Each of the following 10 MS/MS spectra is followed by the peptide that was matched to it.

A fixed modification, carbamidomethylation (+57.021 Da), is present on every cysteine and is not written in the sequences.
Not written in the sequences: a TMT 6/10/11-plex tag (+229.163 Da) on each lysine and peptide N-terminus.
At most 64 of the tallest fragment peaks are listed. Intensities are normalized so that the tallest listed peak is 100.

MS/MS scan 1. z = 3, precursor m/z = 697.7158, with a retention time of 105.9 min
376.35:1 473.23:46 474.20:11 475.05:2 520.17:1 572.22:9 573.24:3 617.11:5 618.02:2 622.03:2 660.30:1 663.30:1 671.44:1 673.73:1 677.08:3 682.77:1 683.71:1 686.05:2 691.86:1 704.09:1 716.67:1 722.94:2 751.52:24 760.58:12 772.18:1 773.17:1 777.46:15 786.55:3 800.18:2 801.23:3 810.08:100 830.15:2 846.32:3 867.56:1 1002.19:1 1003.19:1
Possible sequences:
* NCIPGSADFQSLVPK (90%)
Calculated mass: 2090.1236 Da
Explained intensity: 76%
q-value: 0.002
Organism: Mus musculus
Marked peaks: 473.23 (y(2)), 572.22 (y(3)), 760.58 (b(12)²⁺), 810.08 (b(13)²⁺), 751.52 (b(12)-H2O²⁺), 474.20 (y(2)+i), 573.24 (y(3)+i)

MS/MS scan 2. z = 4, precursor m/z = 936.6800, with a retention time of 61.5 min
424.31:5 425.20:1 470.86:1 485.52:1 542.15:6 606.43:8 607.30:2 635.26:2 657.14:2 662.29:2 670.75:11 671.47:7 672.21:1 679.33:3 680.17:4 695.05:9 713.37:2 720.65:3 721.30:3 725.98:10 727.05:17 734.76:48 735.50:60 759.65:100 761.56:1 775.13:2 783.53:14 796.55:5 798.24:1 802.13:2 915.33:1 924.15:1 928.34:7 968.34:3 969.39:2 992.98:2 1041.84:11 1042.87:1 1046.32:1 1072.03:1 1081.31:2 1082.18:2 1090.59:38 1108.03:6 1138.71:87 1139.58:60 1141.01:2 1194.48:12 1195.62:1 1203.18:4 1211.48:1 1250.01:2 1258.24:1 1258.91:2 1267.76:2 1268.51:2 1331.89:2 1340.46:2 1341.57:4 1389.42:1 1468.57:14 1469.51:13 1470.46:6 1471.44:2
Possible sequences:
* GHPNYGLNEEQPPPPPYSDQACGEEQPVRHD (90%)
Calculated mass: 3742.6909 Da
Explained intensity: 58%
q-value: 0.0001
Organism: Mus musculus
Marked peaks: 713.37 (y(12)²⁺), 1041.84 (y(18)²⁺), 695.05 (y(18)³⁺), 727.05 (y(19)³⁺), 1138.71 (y(20)²⁺), 759.65 (y(20)³⁺), 1331.89 (y(23)²⁺), 424.31 (b(2)), 1340.46 (b(10)), 670.75 (b(10)²⁺), 1468.57 (b(11)), 734.76 (b(11)²⁺), 783.53 (b(12)²⁺), 1194.48 (b(9)-NH3), 725.98 (b(11)-H2O²⁺), 606.43 (b(9)²⁺ or y(5)-NH3), 425.20 (b(2)+i), 1195.62 (b(9)-NH3+i), 1469.51 (b(11)+i)

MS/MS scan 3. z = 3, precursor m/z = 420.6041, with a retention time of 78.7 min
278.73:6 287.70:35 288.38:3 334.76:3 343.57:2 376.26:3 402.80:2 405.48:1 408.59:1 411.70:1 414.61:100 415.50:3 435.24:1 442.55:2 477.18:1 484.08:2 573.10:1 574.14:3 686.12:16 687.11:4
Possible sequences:
* ELTIPTK (95%)
Calculated mass: 1258.7902 Da
Explained intensity: 83%
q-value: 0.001
Organism: Mus musculus
Marked peaks: 376.26 (y(1)), 574.14 (y(3)), 287.70 (y(3)²⁺), 686.12 (b(4)), 343.57 (b(4)²⁺), 414.61 (precursor-H2O³⁺)

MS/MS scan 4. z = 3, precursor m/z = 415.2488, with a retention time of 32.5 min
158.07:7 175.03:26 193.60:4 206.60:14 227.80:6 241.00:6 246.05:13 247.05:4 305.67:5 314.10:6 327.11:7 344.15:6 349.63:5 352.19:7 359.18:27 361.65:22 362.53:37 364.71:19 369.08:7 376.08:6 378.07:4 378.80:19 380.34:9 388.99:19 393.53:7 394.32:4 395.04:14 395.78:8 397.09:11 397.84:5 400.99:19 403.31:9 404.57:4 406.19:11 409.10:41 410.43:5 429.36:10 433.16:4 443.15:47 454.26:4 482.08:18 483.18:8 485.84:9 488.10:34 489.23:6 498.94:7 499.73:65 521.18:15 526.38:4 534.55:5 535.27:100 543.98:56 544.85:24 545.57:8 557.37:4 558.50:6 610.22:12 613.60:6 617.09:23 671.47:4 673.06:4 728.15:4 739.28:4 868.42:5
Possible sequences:
* RIQEELAR (99%)
Calculated mass: 1242.7247 Da
Explained intensity: 45%
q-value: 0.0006
Organism: Mus musculus
Marked peaks: 175.03 (y(1)), 246.05 (y(2)), 359.18 (y(3)), 488.10 (y(4)), 617.09 (y(5)), 378.80 (b(4)²⁺), 443.15 (b(5)²⁺), 499.73 (b(6)²⁺), 535.27 (b(7)²⁺), 610.22 (b(3)-NH3), 409.10 (precursor-H2O³⁺), 489.23 (y(4)+i)

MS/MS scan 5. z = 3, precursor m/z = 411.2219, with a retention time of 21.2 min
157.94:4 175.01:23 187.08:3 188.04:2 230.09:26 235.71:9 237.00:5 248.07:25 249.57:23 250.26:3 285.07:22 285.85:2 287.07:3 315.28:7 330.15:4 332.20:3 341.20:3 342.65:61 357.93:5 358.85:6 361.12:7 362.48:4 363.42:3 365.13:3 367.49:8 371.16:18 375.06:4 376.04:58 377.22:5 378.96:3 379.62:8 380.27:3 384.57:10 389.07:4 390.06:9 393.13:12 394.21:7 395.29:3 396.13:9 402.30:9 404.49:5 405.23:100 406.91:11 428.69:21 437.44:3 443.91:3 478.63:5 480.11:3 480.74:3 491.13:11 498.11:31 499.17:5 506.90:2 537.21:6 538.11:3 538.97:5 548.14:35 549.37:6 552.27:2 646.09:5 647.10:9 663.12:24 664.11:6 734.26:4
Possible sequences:
* MHADGDK (99%)
Calculated mass: 1230.6433 Da
Explained intensity: 57%
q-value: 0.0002
Organism: Mus musculus
Marked peaks: 376.04 (y(1)), 491.13 (y(2)), 548.14 (y(3)), 663.12 (y(4)), 734.26 (y(5)), 367.49 (y(5)²⁺), 361.12 (b(1)), 498.11 (b(2)), 249.57 (b(2)²⁺), 342.65 (b(4)²⁺), 371.16 (b(5)²⁺), 428.69 (b(6)²⁺), 480.11 (b(2)-H2O), 405.23 (precursor-H2O³⁺), 377.22 (y(1)+i), 499.17 (b(2)+i), 664.11 (y(4)+i)

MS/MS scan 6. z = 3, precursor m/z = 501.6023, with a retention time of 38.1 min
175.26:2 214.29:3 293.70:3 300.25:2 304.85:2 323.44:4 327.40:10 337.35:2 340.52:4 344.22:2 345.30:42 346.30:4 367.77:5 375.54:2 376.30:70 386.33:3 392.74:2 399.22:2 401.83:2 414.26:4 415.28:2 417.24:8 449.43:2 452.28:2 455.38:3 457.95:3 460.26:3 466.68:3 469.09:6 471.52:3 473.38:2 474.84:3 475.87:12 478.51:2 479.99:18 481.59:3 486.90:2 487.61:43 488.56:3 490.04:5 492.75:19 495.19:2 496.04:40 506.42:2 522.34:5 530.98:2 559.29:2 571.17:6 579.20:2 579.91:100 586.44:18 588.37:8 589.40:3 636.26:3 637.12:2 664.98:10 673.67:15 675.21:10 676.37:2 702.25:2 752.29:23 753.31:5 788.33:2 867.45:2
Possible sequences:
* RHLDYEDLGR (99%)
Calculated mass: 1501.7840 Da
Explained intensity: 54%
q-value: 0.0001
Organism: Mus musculus
Marked peaks: 175.26 (y(1)), 345.30 (y(3)), 460.26 (y(4)), 752.29 (y(6)), 867.45 (y(7)), 559.29 (y(9)²⁺), 386.33 (b(1)), 376.30 (b(4)²⁺), 457.95 (b(5)²⁺), 522.34 (b(6)²⁺), 579.91 (b(7)²⁺), 664.98 (b(9)²⁺), 496.04 (precursor-H2O³⁺), 753.31 (y(6)+i)

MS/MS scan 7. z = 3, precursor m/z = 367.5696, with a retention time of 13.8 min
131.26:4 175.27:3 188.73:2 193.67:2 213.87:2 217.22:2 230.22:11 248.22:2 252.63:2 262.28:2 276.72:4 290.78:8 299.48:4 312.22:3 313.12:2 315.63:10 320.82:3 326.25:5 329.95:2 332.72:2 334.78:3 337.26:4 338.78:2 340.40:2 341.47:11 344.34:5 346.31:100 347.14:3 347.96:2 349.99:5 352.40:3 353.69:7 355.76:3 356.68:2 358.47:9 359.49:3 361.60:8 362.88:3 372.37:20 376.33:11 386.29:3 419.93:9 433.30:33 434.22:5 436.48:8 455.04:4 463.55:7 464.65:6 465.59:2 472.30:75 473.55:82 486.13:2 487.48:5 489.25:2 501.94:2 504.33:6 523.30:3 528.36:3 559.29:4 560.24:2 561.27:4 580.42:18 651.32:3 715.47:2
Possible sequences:
* RPGGAGK (95%)
Calculated mass: 1099.6868 Da
Explained intensity: 18%
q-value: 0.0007
Organism: Mus musculus
Marked peaks: 376.33 (y(1)), 433.30 (y(2)), 504.33 (y(3)), 561.27 (y(4)), 715.47 (y(6)), 358.47 (y(6)²⁺), 386.29 (b(1)), 334.78 (b(5)²⁺), 580.42 (b(4)-NH3), 361.60 (precursor-H2O³⁺), 434.22 (y(2)+i)

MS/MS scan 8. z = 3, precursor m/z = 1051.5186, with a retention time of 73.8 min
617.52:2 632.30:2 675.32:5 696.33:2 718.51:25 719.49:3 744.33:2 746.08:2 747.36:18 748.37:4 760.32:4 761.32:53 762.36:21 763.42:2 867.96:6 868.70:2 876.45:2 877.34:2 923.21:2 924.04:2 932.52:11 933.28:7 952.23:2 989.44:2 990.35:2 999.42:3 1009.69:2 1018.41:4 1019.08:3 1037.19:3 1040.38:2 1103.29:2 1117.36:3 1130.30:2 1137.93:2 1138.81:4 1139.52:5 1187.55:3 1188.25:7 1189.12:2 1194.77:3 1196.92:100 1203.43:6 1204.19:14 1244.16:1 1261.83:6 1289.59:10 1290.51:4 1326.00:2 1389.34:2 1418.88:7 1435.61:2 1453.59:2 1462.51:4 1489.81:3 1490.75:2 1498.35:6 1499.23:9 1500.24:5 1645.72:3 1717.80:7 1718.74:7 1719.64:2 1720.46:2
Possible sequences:
* SWEDNQQGDEALDTTKDPCQK (99%)
Calculated mass: 3151.5337 Da
Explained intensity: 64%
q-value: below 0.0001
Organism: Mus musculus
Marked peaks: 761.32 (y(4)), 876.45 (y(5)), 718.51 (y(8)²⁺), 867.96 (y(11)²⁺), 932.52 (y(12)²⁺), 632.30 (b(3)), 747.36 (b(4)), 989.44 (b(6)), 1289.59 (b(9)), 1489.81 (b(11)), 1717.80 (b(13)), 1196.92 (b(17)²⁺), 1187.55 (b(17)-H2O²⁺), 748.37 (b(4)+i), 762.36 (y(4)+i), 877.34 (y(5)+i), 1290.51 (b(9)+i), 1490.75 (b(11)+i), 1718.74 (b(13)+i)

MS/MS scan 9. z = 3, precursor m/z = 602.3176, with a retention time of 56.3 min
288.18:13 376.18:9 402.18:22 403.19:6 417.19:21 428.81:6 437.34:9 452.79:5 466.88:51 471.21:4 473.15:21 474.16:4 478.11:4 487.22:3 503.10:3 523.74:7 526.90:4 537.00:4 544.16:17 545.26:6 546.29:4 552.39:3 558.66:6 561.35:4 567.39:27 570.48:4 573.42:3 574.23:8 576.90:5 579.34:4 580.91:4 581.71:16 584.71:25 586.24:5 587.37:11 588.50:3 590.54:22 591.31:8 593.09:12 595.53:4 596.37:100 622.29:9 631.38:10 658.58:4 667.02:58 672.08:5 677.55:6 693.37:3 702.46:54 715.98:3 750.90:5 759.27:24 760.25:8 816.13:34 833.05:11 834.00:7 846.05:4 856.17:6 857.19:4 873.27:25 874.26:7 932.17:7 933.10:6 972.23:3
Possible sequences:
* CIAQMVNSQAANIR (99%)
Calculated mass: 1803.9287 Da
Explained intensity: 69%
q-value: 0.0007
Organism: Mus musculus
Marked peaks: 288.18 (y(2)), 402.18 (y(3)), 473.15 (y(4)), 544.16 (y(5)), 873.27 (y(8)), 437.34 (y(8)²⁺), 552.39 (y(10)²⁺), 503.10 (b(2)), 574.23 (b(3)), 833.05 (b(5)), 417.19 (b(5)²⁺), 466.88 (b(6)²⁺), 567.39 (b(8)²⁺), 631.38 (b(9)²⁺), 667.02 (b(10)²⁺), 816.13 (b(13)²⁺), 622.29 (b(9)-H2O²⁺), 702.46 (b(11)²⁺ or b(4)), 759.27 (y(7) or b(12)²⁺), 596.37 (precursor-H2O³⁺), 403.19 (y(3)+i), 474.16 (y(4)+i), 545.26 (y(5)+i), 834.00 (b(5)+i), 874.26 (y(8)+i)

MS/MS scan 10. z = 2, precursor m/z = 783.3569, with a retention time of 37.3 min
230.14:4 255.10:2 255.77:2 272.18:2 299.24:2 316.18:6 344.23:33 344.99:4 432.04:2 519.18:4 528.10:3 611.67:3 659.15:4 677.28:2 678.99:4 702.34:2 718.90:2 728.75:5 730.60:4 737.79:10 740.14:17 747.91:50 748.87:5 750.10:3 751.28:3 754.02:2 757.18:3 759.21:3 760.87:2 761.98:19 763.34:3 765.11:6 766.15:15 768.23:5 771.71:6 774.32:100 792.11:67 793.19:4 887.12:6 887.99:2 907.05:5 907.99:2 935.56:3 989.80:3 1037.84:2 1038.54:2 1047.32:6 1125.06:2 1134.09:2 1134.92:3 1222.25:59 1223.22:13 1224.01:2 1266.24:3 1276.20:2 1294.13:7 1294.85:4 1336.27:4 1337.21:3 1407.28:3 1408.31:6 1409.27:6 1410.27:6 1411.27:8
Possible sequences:
* NPSMDLCSCPR (99%)
Calculated mass: 1564.6999 Da
Explained intensity: 59%
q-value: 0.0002
Organism: Mus musculus
Marked peaks: 432.04 (y(3)), 519.18 (y(4)), 678.99 (y(5)), 792.11 (y(6)), 907.05 (y(7)), 1222.25 (y(10)), 611.67 (y(10)²⁺), 344.23 (b(1)), 528.10 (b(3)), 659.15 (b(4)), 887.12 (b(6)), 1047.32 (b(7)), 1294.13 (b(9)), 757.18 (b(5)-NH3), 1276.20 (b(9)-H2O), 316.18 (a(1)), 774.32 (precursor-H2O²⁺), 793.19 (y(6)+i), 887.99 (b(6)+i), 907.99 (y(7)+i), 1223.22 (y(10)+i)

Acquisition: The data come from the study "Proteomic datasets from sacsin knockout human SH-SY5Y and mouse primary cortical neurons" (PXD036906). The sample was taken from Mus musculus. The digestion used trypsin. The peptide ions were fragmented by CID. The fragment scans are low resolution (about ±0.5 m/z).